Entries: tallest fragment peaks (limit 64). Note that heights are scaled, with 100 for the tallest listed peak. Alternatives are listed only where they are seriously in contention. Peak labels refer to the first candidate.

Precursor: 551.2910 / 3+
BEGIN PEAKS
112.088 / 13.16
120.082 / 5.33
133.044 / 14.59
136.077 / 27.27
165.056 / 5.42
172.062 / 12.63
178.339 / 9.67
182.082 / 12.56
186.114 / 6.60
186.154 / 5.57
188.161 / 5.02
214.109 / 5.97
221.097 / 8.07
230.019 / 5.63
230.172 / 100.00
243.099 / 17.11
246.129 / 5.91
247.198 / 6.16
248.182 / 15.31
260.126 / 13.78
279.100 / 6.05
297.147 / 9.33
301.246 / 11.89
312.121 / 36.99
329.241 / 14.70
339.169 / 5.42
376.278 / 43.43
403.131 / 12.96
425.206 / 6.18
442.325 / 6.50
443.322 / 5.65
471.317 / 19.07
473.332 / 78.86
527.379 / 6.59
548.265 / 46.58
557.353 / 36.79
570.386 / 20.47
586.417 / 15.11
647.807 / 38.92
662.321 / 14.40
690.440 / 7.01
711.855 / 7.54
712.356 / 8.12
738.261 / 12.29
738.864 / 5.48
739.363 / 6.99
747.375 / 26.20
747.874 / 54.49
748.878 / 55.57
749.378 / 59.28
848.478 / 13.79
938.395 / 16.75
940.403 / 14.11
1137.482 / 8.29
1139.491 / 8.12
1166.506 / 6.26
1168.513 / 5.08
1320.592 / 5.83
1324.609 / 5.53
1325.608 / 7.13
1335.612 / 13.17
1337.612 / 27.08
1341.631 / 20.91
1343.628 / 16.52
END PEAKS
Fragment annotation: none made
What it could be: no confident match

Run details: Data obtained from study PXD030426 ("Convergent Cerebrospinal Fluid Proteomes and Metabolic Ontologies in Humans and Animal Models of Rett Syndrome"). Organisms in this study: Homo sapiens and Rattus norvegicus. Protein cleavage by trypsin. The spectra come from Orbitrap Fusion Lumos, and fragmentation was by HCD.